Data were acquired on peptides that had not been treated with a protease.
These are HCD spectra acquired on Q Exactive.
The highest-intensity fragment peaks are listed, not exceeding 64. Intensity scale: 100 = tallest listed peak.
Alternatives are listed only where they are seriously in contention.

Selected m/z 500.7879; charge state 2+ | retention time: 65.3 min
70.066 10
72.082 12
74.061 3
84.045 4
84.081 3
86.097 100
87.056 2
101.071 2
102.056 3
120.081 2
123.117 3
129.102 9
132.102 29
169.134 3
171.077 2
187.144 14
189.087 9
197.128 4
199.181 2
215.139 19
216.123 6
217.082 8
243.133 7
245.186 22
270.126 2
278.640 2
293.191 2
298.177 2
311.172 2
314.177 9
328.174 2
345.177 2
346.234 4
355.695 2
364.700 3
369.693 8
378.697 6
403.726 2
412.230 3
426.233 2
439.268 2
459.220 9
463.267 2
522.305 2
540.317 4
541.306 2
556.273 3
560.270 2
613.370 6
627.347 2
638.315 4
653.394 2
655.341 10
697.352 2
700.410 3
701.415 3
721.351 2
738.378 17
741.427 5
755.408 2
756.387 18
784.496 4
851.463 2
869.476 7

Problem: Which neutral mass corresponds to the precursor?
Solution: Take the m/z, subtract 1.00728, multiply what remains by 2, and you get 999.561 Da.

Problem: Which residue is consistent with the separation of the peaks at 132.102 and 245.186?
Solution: Gap of 113.084 observed, consistent with residue mass 113.084 for leucine or isoleucine (L/I).

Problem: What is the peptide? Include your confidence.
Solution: SEKNPVTLL, 99%

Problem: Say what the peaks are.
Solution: 70.066 imm P, 72.082 imm V, 74.061 imm T, 84.045 imm E-18, 84.081 imm K-17, 86.097 imm L/I, 87.056 imm N, 102.056 imm E, 132.102 y1, 169.134 internal PV-28, 187.144 internal TL-28, 189.087 a2, 197.128 internal PV, 215.139 internal TL, 217.082 b2, 245.186 y2, 270.126 b5-17^2, 278.640 b5^2, 298.177 internal PVT, 311.172 internal NPV, 328.174 b6^2, 345.177 b3, 346.234 y3, 369.693 b7-18^2, 378.697 b7^2, 426.233 b8-18^2, 439.268 internal KNPV, 459.220 b4, 556.273 b5, 627.347 a6, 638.315 b6-17, 655.341 b6, 738.378 b7-18, 756.387 b7, 784.496 y7, 851.463 b8-18, 869.476 b8

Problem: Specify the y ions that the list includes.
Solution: y1, y2, y3 and y7.

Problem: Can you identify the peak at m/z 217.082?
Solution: The ion b2 gives the peak at m/z 217.082; it corresponds to the first 2 residues (SE), charge 1+.